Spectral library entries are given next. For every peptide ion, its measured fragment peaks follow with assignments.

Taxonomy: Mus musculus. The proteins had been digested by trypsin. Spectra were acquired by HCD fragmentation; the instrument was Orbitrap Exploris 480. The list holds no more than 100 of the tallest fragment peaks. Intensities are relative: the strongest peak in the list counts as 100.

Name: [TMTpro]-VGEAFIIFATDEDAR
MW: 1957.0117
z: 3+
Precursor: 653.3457
(102.055,12.5) Imm-E
(110.071,19.2)
(112.087,4.1) Imm-R-NH3
(114.066,3.0)
(115.087,6.0)
(120.077,4.3)
(120.081,100.0) Imm-F
(136.076,6.1)
(141.102,3.0)
(151.095,6.8)
(152.092,3.6)
(152.098,7.4)
(153.095,6.6)
(154.105,4.5)
(155.102,2.8)
(156.066,2.8)
(156.111,14.8)
(157.109,7.2) y1-H2O
(158.093,5.0) y1-NH3
(159.077,2.8) GE-CO internal
(169.134,4.5)
(175.119,19.7) y1
(186.088,3.4)
(187.072,3.3) GE internal
(191.118,3.2)
(197.129,4.9)
(199.181,6.3)
(202.071,4.2)
(217.082,4.7) TD internal
(227.479,4.9)
(229.129,3.9) y2-NH3
(230.170,7.8)
(233.165,6.8) FI-CO internal
(241.155,9.7)
(246.156,44.9) y2
(255.146,2.9)
(259.092,5.3)
(261.160,4.2) FI internal
(269.150,7.7)
(272.172,4.2)
(277.220,3.0)
(305.215,11.0) cleaved tag
(310.212,4.3)
(331.195,3.4)
(340.187,6.7)
(361.183,7.5) y3
(374.215,3.1)
(376.288,5.6) a1
(388.288,4.3)
(397.208,3.9)
(404.283,18.3) b1
(418.298,6.3)
(420.241,4.7)
(434.257,5.2)
(438.206,2.8)
(451.320,12.7)
(461.305,6.1) b2
(470.266,3.3)
(472.214,4.5) y4-H2O
(475.321,5.1)
(484.262,6.7)
(490.226,13.1) y4
(532.792,3.1)
(542.594,7.3)
(544.269,4.2)
(568.325,4.2)
(582.323,5.6)
(590.347,28.0) b3
(600.877,4.1)
(602.820,3.1)
(604.307,4.0)
(605.253,3.9) y5
(633.391,8.3) a4
(638.865,3.8)
(648.312,4.3)
(660.380,3.8)
(661.384,77.2) b4
(671.312,7.2)
(701.415,5.3)
(706.301,19.2) y6
(718.384,3.1)
(759.326,4.4) y7-H2O
(760.405,8.7)
(762.401,4.2)
(777.338,23.9) y7
(780.459,13.0) a5
(791.393,2.8)
(808.452,80.5) b5
(813.388,7.6)
(830.459,11.5)
(834.415,4.6)
(906.394,4.8) y8-H2O
(921.538,23.9) b6
(924.405,36.1) y8
(939.518,3.2)
(965.491,3.0)
(966.487,4.7)
(1036.524,5.2)
(1037.488,15.5) y9
(1895.432,2.8)
Confidence: secure

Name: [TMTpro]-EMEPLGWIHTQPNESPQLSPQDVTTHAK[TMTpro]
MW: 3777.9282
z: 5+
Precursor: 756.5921
(101.071,15.1) Imm-Q
(102.055,18.2) Imm-E
(104.053,5.1) Imm-M
(110.071,56.2) Imm-H
(115.087,43.0)
(157.097,10.2) SP-CO internal
(159.092,28.6) Imm-W
(167.081,4.7) SP-H2O internal
(183.149,9.2)
(185.092,7.5) SP internal
(198.124,20.9) QP-CO internal
(212.103,13.4) PN internal
(221.103,5.3) HT-H2O internal
(226.119,89.1) QP internal
(230.170,11.5)
(239.114,7.8) HT internal
(244.093,7.1) NE internal
(305.214,7.4) cleaved tag
(313.150,10.2) SPQ internal
(330.212,15.3) y3^2
(339.203,13.9) PQL internal
(341.145,43.4) PNE internal
(367.172,8.4) HTQ internal
(380.735,6.6) y4^2
(396.200,7.5)
(402.245,6.5)
(408.224,4.7)
(410.167,6.8)
(412.219,6.5)
(426.233,11.8) SPQL internal
(428.177,19.9) PNES internal
(431.259,7.7) y5^2
(434.256,23.8) b1
(434.578,8.4)
(440.214,11.8) PQDV internal
(451.320,45.8) y1
(480.793,11.5) y6^2
(522.357,66.4) y2
(523.252,5.0)
(527.246,6.3)
(538.306,12.7) y7^2
(565.298,27.7) b2
(570.311,5.5)
(575.987,10.9) y13^3
(593.825,7.9) y8-NH3^2
(602.336,9.0) y8^2
(641.857,4.8) y9-H2O^2
(650.862,98.0) y9^2
(659.416,44.5) y3
(666.345,11.1) a3
(670.337,13.5)
(685.371,8.5) y10-H2O^2
(694.339,100.0) b3
(694.380,48.1) y10^2
(699.364,19.2) b9^2
(707.312,4.6)
(723.357,7.0)
(736.390,4.8)
(740.883,18.6) b10-H2O^2
(749.396,7.6)
(749.889,19.7) b10^2
(750.924,34.0) y11^2
(758.401,12.5)
(760.464,27.3) y4
(769.405,10.9)
(776.331,4.7)
(779.367,5.2)
(791.904,7.1)
(799.918,6.3)
(804.912,29.2) b11-H2O^2
(806.441,12.9) y12-NH3^2
(813.917,48.2) b11^2
(845.958,6.9)
(850.405,5.6)
(861.511,37.6) y5
(863.474,19.2) y13^2
(904.477,13.7) b5
(919.466,14.6) b13^2
(933.496,6.1)
(960.578,8.4) y6
(961.500,32.0) b6
(969.988,5.5)
(983.987,20.3) b14^2
(1009.992,5.4)
(1013.505,5.6)
(1018.497,23.2) b15-H2O^2
(1027.502,18.8) b15^2
(1032.015,4.9)
(1075.607,10.6) y7
(1119.583,10.0) a7
(1140.058,5.0) b17^2
(1140.564,10.1) b17^2 iso1
(1144.598,6.0)
(1145.599,6.1)
(1146.599,6.6)
(1147.579,28.3) b7
(1260.662,31.7) b8
(1300.720,14.7) y9
(1387.750,5.1) y10
(1397.725,8.1) b9
Confidence: secure

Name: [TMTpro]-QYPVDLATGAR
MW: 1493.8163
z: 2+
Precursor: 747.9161
(110.071,3.7)
(112.087,3.7) Imm-R-NH3
(115.087,2.7)
(116.071,2.2)
(136.076,2.8) Imm-Y
(148.300,1.4)
(148.746,1.5)
(148.857,2.3)
(148.968,1.8)
(157.108,2.1) y1-H2O
(158.092,8.6) y1-NH3
(159.077,1.9) TG internal
(159.092,3.2)
(169.134,3.2) PV-CO internal
(175.119,24.5) y1
(197.128,1.8) PV internal
(201.124,1.8) DL-CO internal
(229.118,1.4) DL internal
(229.130,3.0) y2-NH3
(230.114,1.9) ATG internal
(230.170,11.6)
(232.177,2.3)
(246.156,1.8) y2
(248.194,1.9)
(286.151,5.5) y3-NH3
(300.155,1.6) DLA internal
(303.178,5.6) y3
(305.214,9.9) cleaved tag
(312.155,17.1) PVD internal
(322.241,2.2)
(347.198,2.5)
(387.199,6.8) y4-NH3
(397.245,2.2)
(404.225,5.2) y4
(405.278,10.7) a1
(418.298,1.5)
(425.239,5.0) PVDL internal
(433.273,37.4) b1
(451.320,3.7)
(454.245,3.9)
(458.236,2.4) y5-NH3
(468.281,1.5)
(475.219,4.5) YPVD internal
(475.262,6.6) y5
(496.277,5.0) PVDLA internal
(544.321,2.9)
(560.308,1.6)
(568.341,10.1) a2
(570.336,2.8) y6-H2O
(571.319,2.4) y6-NH3
(579.314,2.9) b2-NH3
(588.311,2.9)
(588.346,100.0) y6
(596.336,27.9) b2
(597.328,1.5) PVDLAT internal
(659.341,1.7)
(677.342,4.5)
(686.347,3.9) y7-NH3
(703.374,5.9) y7
(707.371,1.3)
(725.383,1.6)
(738.910,2.5) prec-H2O^2
(764.464,1.4) a4
(792.457,3.7) b4
(802.442,2.7) y8
(863.424,1.9)
(864.458,1.4)
(882.468,4.8) y9-NH3
(890.459,1.3) b5-NH3
(899.495,34.9) y9
(907.485,23.2) b5
(1020.571,3.5) b6
(1045.529,2.5) y10-NH3
(1062.558,23.0) y10
(1091.609,2.4) b7
(1172.607,1.4)
(1173.595,1.9)
(1190.618,3.8)
(1247.639,2.2)
(1262.648,2.0)
(1263.657,2.8)
(1265.661,9.5)
(1275.623,2.0)
(1277.660,1.4)
(1294.677,1.9)
(1295.679,2.7)
(1316.667,5.0)
(1317.668,6.6)
(1319.676,4.9)
(1320.678,7.1)
(1321.681,8.1)
(1322.683,13.2)
(1333.687,15.6)
(1334.689,39.2)
(1337.698,34.7)
(1338.702,45.6)
(1339.706,65.6)
(1363.685,2.7)
(1365.694,2.4)
(1366.697,3.4)
Confidence: secure

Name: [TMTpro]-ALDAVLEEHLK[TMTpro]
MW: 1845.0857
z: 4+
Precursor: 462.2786
(102.055,21.6) Imm-E
(104.053,22.2)
(110.071,55.5) Imm-H
(120.081,13.9)
(136.076,6.2)
(141.066,2.7)
(143.118,12.6) AV-CO internal
(156.077,3.4)
(158.092,2.6)
(159.076,7.1) DA-CO internal
(171.113,5.0) AV internal
(175.119,11.1)
(178.134,3.5)
(185.165,8.9) VL-CO internal
(187.071,6.4) DA internal
(213.160,5.3) VL internal
(215.139,11.3) LE-CO internal
(221.103,8.0)
(223.155,8.4) HL-CO internal
(229.118,3.6) LD internal
(230.170,12.5)
(232.177,3.0)
(233.180,3.2)
(239.114,3.7) EH-CO internal
(243.134,13.3) LE internal
(247.075,2.7)
(248.194,2.5)
(249.098,11.2) EH-H2O internal
(250.082,2.5)
(251.150,8.4) HL internal
(262.151,3.6)
(264.101,5.0)
(267.109,13.4) EH internal
(280.672,3.3)
(286.140,2.8) DAV internal
(288.130,2.5)
(300.119,2.8)
(305.214,26.7) cleaved tag
(319.122,6.0)
(337.214,3.4)
(348.256,15.9) a1
(351.235,35.8) y3^2
(359.028,7.5)
(360.130,2.2)
(362.236,2.7)
(364.735,3.9)
(372.177,2.6) LEE internal
(375.249,7.1)
(376.251,85.4) b1
(378.141,9.0) EEH-H2O internal
(380.193,5.0) EHL internal
(388.287,6.3)
(390.303,7.2)
(396.151,10.2) EEH internal
(406.751,10.9) y4-H2O^2
(415.756,9.3) y4^2
(418.298,31.9)
(424.146,2.5)
(434.288,2.7) y1-NH3
(434.313,2.6)
(444.197,3.1)
(450.317,4.7)
(451.320,78.0) y1
(471.272,9.1) y5-H2O^2
(480.278,13.2) y5^2
(481.240,9.3)
(489.336,32.0) b2
(491.225,2.6)
(509.235,13.3) LEEH internal
(511.299,4.0)
(531.383,20.5)
(536.820,35.6) y6^2
(563.401,3.6)
(564.404,58.4) y2
(565.367,3.7)
(580.309,3.2)
(586.355,5.6) y7^2
(594.324,4.8)
(603.359,5.7)
(604.362,100.0) b3
(608.303,2.5)
(622.319,4.3)
(632.430,6.3)
(647.406,5.7) a4
(660.425,40.9)
(674.396,3.6)
(675.399,45.1) b4
(680.393,10.6)
(681.397,21.9)
(684.405,3.0)
(701.463,13.0) y3
(774.469,5.4) b5
(782.446,7.3)
(791.466,3.1)
(809.440,3.2)
(810.439,13.0)
(826.438,2.9)
(830.505,5.2) y4
(917.512,2.4)
(959.548,3.6) y5
Confidence: secure

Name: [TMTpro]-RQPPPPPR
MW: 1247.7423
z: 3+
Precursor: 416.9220
(101.071,12.8) Imm-Q
(102.055,10.5)
(110.071,100.0)
(110.074,5.9)
(112.087,31.0) Imm-R-NH3
(113.071,7.8)
(115.052,4.4)
(115.087,16.8)
(116.071,5.5)
(118.062,7.8)
(120.069,12.7)
(136.076,13.4)
(141.102,3.4)
(143.118,4.3)
(150.099,5.9)
(150.783,4.1)
(158.092,9.4) y1-NH3
(159.076,3.7)
(167.118,3.7)
(175.119,48.3) y1
(177.090,3.2)
(186.004,3.4)
(195.113,7.2)
(208.108,3.5)
(212.139,5.3)
(213.124,3.3)
(230.171,7.8)
(231.162,24.3) b1^2
(239.114,4.6)
(240.176,3.9)
(241.751,3.2)
(250.152,3.5)
(255.110,3.8)
(255.145,5.7) y2-NH3
(268.373,3.2)
(272.172,4.9) y2
(281.194,10.6)
(281.583,3.4)
(282.168,4.5) y5^2
(286.677,6.0) b2-NH3^2
(294.692,3.7)
(295.191,24.8) b2^2
(305.215,17.1) cleaved tag
(307.197,3.4)
(309.192,5.8)
(315.185,5.7)
(323.225,24.9)
(333.530,3.2)
(343.717,34.8) b3^2
(346.973,21.5)
(352.198,13.8) y3-NH3
(360.202,5.2)
(363.211,5.6)
(364.252,3.6)
(369.225,10.7) y3
(376.252,4.0)
(378.246,4.3)
(390.577,3.9)
(392.246,8.8) b4^2
(408.729,7.2)
(411.237,3.4)
(433.273,5.4)
(440.770,8.9) b5^2
(444.289,9.1)
(447.901,8.8)
(449.251,7.0) y4-NH3
(451.320,14.8)
(461.316,8.0) b1
(463.284,8.2)
(466.278,26.6) y4
(489.137,3.8)
(494.236,4.6)
(503.601,4.9)
(503.775,3.7)
(538.808,6.0)
(544.811,12.3)
(546.315,16.7)
(547.321,28.3)
(562.318,4.7)
(563.330,28.2) y5
(572.346,14.1) b2-NH3
(591.280,4.5)
(593.287,4.3)
(593.791,6.6)
(610.266,3.6)
(615.948,4.2)
(618.630,3.7)
(656.805,3.4)
(660.383,40.6) y6
(665.822,3.6)
(666.820,3.8)
(672.323,3.7)
(689.826,4.2)
(752.319,4.2)
(753.324,5.0)
(771.415,5.3) y7-NH3
(779.378,4.2)
(788.445,6.8) y7
(861.275,3.3)
(1000.831,3.6)
Confidence: secure